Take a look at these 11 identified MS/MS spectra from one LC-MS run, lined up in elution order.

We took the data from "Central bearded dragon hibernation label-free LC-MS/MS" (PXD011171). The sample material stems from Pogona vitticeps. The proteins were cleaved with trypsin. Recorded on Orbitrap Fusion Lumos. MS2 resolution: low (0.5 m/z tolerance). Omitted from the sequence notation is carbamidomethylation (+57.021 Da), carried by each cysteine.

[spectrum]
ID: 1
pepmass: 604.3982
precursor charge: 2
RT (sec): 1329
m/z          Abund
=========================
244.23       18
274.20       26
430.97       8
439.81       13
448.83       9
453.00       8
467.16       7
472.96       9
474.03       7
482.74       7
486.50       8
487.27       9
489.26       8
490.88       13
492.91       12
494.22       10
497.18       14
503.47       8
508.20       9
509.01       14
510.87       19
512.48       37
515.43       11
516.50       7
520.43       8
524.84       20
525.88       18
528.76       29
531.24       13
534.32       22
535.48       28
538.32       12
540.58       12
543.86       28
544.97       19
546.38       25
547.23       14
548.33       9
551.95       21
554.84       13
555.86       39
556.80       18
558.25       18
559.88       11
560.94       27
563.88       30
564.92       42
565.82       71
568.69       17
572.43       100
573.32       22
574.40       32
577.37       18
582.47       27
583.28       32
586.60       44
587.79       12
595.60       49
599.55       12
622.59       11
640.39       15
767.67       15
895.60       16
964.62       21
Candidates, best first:
#1 SPKKAKPVKPK (99%)
Chemical formula: C56H102N16O13 | Bond coverage: 5 of 10 | Protein match: Histone H1.4 (H1-4, A0A6J0T843) | Residues the ladder does not order: P2-K3, A5-K6, P7-K9, P10-K11
Peak labels:
244.23 → y2
482.74 → b9²⁺
494.22 → b5-H2O
512.48 → y9²⁺ or b5
560.94 → y10²⁺
595.60 → precursor-H2O²⁺
640.39 → b6
767.67 → y7
895.60 → y8
964.62 → b9

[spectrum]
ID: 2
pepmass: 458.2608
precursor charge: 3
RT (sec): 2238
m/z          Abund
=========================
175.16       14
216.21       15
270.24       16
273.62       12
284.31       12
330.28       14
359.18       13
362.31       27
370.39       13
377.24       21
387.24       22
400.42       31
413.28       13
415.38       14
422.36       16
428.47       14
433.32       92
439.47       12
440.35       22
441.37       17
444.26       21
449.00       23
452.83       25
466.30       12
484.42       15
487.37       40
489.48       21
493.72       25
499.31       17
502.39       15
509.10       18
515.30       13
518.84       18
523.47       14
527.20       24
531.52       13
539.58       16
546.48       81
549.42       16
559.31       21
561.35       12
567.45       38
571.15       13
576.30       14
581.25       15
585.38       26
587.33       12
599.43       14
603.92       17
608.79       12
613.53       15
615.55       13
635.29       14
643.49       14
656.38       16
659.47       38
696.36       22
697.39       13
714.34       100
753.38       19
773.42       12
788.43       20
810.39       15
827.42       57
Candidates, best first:
#1 KEEPTELLASKK (99%)
Chemical formula: C60H105N15O21 | Bond coverage: 6 of 11 | Protein match: KN motif and ankyrin repeat domain-containing protein 2 (KANK2, A0ABM5FQM9) | Residues the ladder does not order: K1-E3, P4-T5, S10-K12
Peak labels:
330.28 → y6²⁺
362.31 → y3
387.24 → b3
433.32 → y4
466.30 → b4-H2O
546.48 → y5
585.38 → b5
659.47 → y6
696.36 → b6-H2O
697.39 → b6-H2O+i
714.34 → b6
788.43 → y7
827.42 → b7

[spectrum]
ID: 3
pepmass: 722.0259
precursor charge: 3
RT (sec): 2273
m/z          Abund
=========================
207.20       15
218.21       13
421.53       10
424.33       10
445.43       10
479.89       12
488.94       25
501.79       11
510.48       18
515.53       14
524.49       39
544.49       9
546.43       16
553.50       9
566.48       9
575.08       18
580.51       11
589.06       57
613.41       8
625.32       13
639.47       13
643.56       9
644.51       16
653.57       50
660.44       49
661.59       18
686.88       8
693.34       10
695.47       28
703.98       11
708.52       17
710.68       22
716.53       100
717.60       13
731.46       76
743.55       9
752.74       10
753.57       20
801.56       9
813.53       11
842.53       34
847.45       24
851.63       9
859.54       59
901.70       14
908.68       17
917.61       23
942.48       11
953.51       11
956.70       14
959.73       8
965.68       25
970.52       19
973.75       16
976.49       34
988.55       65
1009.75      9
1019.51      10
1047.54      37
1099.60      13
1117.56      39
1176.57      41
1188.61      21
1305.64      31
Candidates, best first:
#1 AYKRQAEEAEEQANTNLAK (99%)
Chemical formula: C90H146N28O34 | Bond coverage: 14 of 18 | Protein match: Myosin-6 (LOC110087834, A0ABM5EJ37) | Residues the ladder does not order: A1-Y2, R4-E7
Peak labels:
207.20 → a2
218.21 → y2
424.33 → b7²⁺
445.43 → y4
488.94 → b8²⁺
524.49 → b9²⁺
546.43 → y5
589.06 → b10²⁺
653.57 → b11²⁺
660.44 → y6
661.59 → y6+i
708.52 → b12-H2O²⁺
731.46 → y7
752.74 → b13²⁺
847.45 → b7
851.63 → b15-H2O²⁺
859.54 → y8
901.70 → y16²⁺
908.68 → b16-H2O²⁺
917.61 → b16²⁺
956.70 → y17-H2O²⁺
965.68 → y17²⁺
970.52 → y9-H2O
976.49 → b8
988.55 → y9
1009.75 → b18²⁺
1099.60 → y10-H2O
1117.56 → y10
1176.57 → b10
1188.61 → y11
1305.64 → b11

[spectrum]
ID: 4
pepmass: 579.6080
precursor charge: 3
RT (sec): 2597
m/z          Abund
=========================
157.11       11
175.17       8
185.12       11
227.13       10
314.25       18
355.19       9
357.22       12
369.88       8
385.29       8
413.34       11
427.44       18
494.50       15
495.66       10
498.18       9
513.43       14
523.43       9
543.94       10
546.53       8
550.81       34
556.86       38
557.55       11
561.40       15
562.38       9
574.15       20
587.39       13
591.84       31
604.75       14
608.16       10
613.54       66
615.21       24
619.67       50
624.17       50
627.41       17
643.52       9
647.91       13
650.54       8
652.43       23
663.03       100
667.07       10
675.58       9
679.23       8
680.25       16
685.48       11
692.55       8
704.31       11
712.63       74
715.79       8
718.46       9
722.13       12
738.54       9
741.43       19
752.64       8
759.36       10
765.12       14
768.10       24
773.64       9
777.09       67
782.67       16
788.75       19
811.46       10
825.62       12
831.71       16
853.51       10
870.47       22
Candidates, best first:
#1 SPEVVLSGDDEDYRR (99%)
Chemical formula: C72H113N21O29 | Bond coverage: 11 of 14 | Protein match: Neuroblast differentiation-associated protein AHNAK (AHNAK, A0ABM5F573) | Residues the ladder does not order: G8-D9, E11-D12, Y13-R14
Peak labels:
175.17 → y1
185.12 → b2
314.25 → b3
385.29 → b8²⁺ or a4
413.34 → b4
494.50 → y3
513.43 → y8²⁺
550.81 → y14³⁺
556.86 → y9²⁺
613.54 → y10²⁺
663.03 → y11²⁺
712.63 → y12²⁺ or b7
738.54 → y5
777.09 → y13²⁺
825.62 → y14²⁺
853.51 → y6

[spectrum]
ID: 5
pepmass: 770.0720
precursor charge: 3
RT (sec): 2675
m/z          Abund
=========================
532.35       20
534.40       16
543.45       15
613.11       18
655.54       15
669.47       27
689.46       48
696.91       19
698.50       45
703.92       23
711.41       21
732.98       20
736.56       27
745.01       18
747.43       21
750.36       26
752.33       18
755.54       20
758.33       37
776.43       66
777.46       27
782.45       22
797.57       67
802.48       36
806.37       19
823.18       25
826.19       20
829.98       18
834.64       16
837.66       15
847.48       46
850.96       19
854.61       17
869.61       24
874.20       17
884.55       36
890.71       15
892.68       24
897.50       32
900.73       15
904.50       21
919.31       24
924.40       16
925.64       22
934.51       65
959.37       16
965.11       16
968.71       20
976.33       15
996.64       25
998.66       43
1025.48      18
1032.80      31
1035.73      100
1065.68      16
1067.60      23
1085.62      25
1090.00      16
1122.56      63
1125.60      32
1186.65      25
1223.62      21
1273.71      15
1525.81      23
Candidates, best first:
#1 LREISVVSNSTSTSASPSTLSGK (99%)
Chemical formula: C95H166N28O38 | Bond coverage: 11 of 22 | Protein match: Phosphatidylinositol-binding clathrin assembly protein-like isoform X1 (LOC110074281, A0ABM5EWE8) | Residues the ladder does not order: L1-V6, P17-K23
Peak labels:
543.45 → b10²⁺
689.46 → y7
698.50 → b6
747.43 → y16-H2O²⁺
776.43 → y8
777.46 → y8+i
797.57 → b7
847.48 → y9
884.55 → b8
934.51 → y10
998.66 → b9
1035.73 → y11
1067.60 → b10-H2O
1085.62 → b10
1122.56 → y12
1186.65 → b11
1223.62 → y13
1273.71 → b12

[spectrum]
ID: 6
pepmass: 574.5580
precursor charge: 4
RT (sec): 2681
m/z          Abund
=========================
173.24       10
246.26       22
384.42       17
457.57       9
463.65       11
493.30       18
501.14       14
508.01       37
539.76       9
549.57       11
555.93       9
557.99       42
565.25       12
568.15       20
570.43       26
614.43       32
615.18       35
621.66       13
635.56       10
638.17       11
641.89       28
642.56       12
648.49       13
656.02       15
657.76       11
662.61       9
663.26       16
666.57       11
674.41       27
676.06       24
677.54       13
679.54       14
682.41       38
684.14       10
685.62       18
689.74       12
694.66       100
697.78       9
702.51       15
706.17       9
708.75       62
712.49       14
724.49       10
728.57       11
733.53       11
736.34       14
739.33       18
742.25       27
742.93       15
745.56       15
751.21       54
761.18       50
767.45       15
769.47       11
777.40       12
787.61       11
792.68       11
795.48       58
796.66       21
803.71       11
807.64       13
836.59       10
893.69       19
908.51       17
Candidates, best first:
#1 ATVTHDGILCLEAPRTGKEVK (99%)
Chemical formula: C98H167N29O32S | Bond coverage: 8 of 20 | Protein match: Heat shock protein beta-2 isoform X2 (HSPB2, A0ABM5EQF8) | Residues the ladder does not order: A1-T2, V3-H5, D6-G7, L11-E12, A13-E19, V20-K21
Peak labels:
173.24 → b2
246.26 → y2
557.99 → y10²⁺ or y15³⁺
570.43 → precursor-H2O⁴⁺
614.43 → y11²⁺
656.02 → b12²⁺
682.41 → b7
694.66 → y12²⁺
708.75 → y19³⁺
751.21 → y13²⁺
777.40 → b8-H2O
795.48 → b8
796.66 → b8+i
807.64 → y14²⁺
893.69 → y16²⁺
908.51 → b9

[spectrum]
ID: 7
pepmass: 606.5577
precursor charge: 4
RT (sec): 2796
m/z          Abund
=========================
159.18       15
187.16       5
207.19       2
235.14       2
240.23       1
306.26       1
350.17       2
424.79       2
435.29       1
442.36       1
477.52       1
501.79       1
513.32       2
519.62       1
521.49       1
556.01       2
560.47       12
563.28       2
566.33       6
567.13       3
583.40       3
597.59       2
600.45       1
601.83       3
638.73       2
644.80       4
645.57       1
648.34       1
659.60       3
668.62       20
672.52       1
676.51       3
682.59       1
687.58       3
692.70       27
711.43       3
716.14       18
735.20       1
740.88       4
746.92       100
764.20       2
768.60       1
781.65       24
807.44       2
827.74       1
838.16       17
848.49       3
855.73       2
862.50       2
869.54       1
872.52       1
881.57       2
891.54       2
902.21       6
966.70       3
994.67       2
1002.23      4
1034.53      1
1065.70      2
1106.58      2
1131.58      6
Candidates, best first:
#1 SVYAAEKIMGGGKPWHKTCFR (99%)
Chemical formula: C109H167N31O28S2 | Bond coverage: 13 of 20 | Protein match: Cysteine and glycine-rich protein 3 (CSRP3, A0A6J0SQ70) | Residues the ladder does not order: S1-V2, G11-K13, P14-W15, T18-R21
Peak labels:
159.18 → immonium W
187.16 → b2
350.17 → b3
583.40 → y4
644.80 → y16³⁺
668.62 → y17³⁺
687.58 → y11²⁺
711.43 → y5
716.14 → y12²⁺
781.65 → y13²⁺
838.16 → y14²⁺
848.49 → y6
862.50 → b8
902.21 → y15²⁺
966.70 → y16²⁺
1002.23 → y17²⁺
1131.58 → y8

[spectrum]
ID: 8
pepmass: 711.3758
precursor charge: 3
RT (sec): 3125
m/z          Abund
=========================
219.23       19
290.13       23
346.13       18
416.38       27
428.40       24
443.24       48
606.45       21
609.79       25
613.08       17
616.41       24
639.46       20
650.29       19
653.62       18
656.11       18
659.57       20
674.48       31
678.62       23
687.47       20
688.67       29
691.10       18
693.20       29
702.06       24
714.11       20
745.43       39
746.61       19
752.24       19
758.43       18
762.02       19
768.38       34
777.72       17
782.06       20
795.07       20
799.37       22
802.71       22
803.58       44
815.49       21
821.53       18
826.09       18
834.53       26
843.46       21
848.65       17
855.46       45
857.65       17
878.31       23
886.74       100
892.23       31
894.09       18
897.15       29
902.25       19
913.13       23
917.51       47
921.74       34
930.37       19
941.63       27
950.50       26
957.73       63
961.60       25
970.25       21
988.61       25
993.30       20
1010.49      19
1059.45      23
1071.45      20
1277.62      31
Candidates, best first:
#1 FAAAPGRFGSVTDPAASIPTAK (99%)
Chemical formula: C96H150N26O29 | Bond coverage: 11 of 21 | Protein match: DnaJ homolog subfamily C member 4 isoform X1 (DNAJC4, A0A6J0UH60) | Residues the ladder does not order: P5-V11, T12-D13, P19-K22
Peak labels:
219.23 → b2
290.13 → b3
416.38 → y4
428.40 → y9²⁺
616.41 → y6
639.46 → b13²⁺
687.47 → y7
758.43 → y8
802.71 → b17²⁺
855.46 → y9
886.74 → y18²⁺
921.74 → y19²⁺
957.73 → y20²⁺
993.30 → y21²⁺
1071.45 → y11
1277.62 → b13

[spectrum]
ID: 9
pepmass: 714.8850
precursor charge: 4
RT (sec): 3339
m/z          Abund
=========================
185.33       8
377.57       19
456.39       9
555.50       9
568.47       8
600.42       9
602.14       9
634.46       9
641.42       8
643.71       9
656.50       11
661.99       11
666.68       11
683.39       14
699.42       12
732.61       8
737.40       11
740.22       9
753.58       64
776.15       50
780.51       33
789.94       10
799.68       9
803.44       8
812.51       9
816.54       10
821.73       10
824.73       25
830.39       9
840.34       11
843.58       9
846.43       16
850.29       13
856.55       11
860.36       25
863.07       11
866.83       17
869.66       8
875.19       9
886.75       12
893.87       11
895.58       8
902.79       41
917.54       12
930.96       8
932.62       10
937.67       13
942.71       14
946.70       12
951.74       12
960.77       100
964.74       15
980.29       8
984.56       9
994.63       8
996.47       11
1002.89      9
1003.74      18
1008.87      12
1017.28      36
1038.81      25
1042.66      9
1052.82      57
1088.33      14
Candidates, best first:
#1 TYEIRRFSTPAPMPASGGLAPTVLAPR (99%)
Chemical formula: C128H206N36O36S | Bond coverage: 12 of 26 | Protein match: Synaptopodin 2-like protein (SYNPO2L, A0A6J0TH30) | Residues the ladder does not order: T1-S8, T9-P10, P12-M13, P14-A15, S16-G17, L24-R27
Peak labels:
377.57 → y7²⁺
456.39 → y4
555.50 → y5
656.50 → y6
661.99 → b11²⁺
753.58 → y7
776.15 → b13²⁺
803.44 → y17²⁺
824.73 → y8 or b14²⁺
860.36 → b15²⁺
902.79 → y19²⁺
937.67 → y9
951.74 → b18-H2O²⁺
960.77 → b18²⁺
994.63 → y10
1017.28 → b19²⁺
1052.82 → b20²⁺

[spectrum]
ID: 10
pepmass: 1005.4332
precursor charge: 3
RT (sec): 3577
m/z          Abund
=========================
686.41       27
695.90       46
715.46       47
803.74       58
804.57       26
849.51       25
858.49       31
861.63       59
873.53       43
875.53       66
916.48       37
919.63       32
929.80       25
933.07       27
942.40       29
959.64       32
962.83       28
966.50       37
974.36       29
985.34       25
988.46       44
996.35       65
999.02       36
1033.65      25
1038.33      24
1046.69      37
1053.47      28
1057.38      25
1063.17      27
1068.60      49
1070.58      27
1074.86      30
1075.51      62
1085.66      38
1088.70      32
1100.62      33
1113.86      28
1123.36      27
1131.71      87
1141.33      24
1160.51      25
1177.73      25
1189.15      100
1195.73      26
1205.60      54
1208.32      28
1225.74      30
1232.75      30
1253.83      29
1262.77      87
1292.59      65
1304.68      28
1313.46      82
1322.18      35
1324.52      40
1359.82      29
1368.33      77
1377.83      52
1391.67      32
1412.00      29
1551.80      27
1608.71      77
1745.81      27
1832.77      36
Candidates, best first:
#1 TCQTFDLGCVSHGCVSGCLCPTGWVR (99%)
Chemical formula: C124H192N38O40S5 | Bond coverage: 17 of 25 | Protein match: von Willebrand factor (VWF, A0A6J0T5S2) | Residues the ladder does not order: T1-Q3, G17-C18, P21-R26
Peak labels:
715.46 → y6
873.53 → y15²⁺
875.53 → y7
966.50 → y17²⁺
988.46 → y8
1046.69 → y18²⁺
1070.58 → b19²⁺
1074.86 → y19²⁺
1131.71 → y20²⁺
1189.15 → y21²⁺
1205.60 → y10
1262.77 → y22²⁺
1292.59 → y11
1313.46 → y23²⁺
1391.67 → y12
1551.80 → y13
1608.71 → y14
1745.81 → y15
1832.77 → y16

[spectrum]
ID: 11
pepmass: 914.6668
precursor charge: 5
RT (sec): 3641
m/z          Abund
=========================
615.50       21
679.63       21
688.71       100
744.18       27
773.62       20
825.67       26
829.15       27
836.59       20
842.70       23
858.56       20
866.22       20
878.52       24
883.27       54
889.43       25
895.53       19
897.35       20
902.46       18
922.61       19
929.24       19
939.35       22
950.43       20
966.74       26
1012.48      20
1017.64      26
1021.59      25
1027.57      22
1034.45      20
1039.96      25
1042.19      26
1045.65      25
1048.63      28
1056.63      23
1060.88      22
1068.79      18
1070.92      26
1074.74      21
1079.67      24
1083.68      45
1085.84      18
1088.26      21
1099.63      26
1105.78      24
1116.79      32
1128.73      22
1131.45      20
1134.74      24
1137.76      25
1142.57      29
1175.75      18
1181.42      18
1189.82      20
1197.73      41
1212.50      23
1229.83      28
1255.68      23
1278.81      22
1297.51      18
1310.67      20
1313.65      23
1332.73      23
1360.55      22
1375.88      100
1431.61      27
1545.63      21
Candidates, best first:
#1 AFNYVDDRESYANIQM[Oxidation]QLTQSNSINFQPPIQDKPLKVLK (90%)
Chemical formula: C203H318N54O64S | Bond coverage: 11 of 38 | Protein match: Fibrinogen alpha chain (FGA, A0A6J0SKZ0) | Residues the ladder does not order: A1-S10, I14-L18, T19-Q20, S21-I24, N25-Q27, P29-I30, Q31-D32, K33-K39
Peak labels:
688.71 → y12²⁺
773.62 → b13²⁺
825.67 → y7
883.27 → y15²⁺
1068.79 → y9
1070.92 → y28³⁺
1083.68 → y19²⁺
1088.26 → b18²⁺
1197.73 → b10
1278.81 → y11
1360.55 → b11
1375.88 → y12
1431.61 → b12
1545.63 → b13